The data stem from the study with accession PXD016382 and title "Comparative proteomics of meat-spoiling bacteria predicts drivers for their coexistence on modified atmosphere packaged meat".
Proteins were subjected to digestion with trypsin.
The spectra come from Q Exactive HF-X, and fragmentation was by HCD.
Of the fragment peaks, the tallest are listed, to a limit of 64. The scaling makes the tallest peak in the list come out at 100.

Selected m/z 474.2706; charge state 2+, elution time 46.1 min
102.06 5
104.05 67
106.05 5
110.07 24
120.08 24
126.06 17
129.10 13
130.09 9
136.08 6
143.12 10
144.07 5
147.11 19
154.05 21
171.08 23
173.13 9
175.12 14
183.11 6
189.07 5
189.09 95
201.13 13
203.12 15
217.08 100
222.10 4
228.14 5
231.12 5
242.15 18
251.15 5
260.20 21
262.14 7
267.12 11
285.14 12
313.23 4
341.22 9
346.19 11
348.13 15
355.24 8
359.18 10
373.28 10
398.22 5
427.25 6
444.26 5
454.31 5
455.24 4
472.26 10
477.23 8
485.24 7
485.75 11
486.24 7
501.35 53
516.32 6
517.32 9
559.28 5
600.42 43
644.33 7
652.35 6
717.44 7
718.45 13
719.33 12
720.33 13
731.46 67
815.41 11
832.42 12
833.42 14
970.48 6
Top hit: SEMVGALLK
Match probability: 99%
Other contenders: n/a
PTMs: none
Chemical formula: C41H74N10O13S
Monoisotopic mass: 946.5158 Da
Error: +11.5 ppm
Order not shown by the fragments: S1-E2, G5-A6
Fragment annotation: 102.06 Imm-E, 104.05 Imm-M, 129.10 y1-H2O+, 130.09 y1-NH3+, 147.11 y1+, 189.09 a2+, 203.12 int(MV-CO), 217.08 b2+, 228.14 int(VGA), 231.12 int(MV), 242.15 int(GAL), 260.20 y2+, 341.22 int(VGAL), 348.13 b3+, 355.24 int(GALL), 359.18 int(MVGA), 373.28 y3+, 501.35 y5+, 600.42 y6+, 731.46 y7+
Likely co-fragmented peptide: MGIFHLNQMGNR (3+, m/z 473.24): 175.12 y1+, 189.07 b2+, 346.19 y3+, 477.23 y4+, 719.33 y6+, 832.42 y7+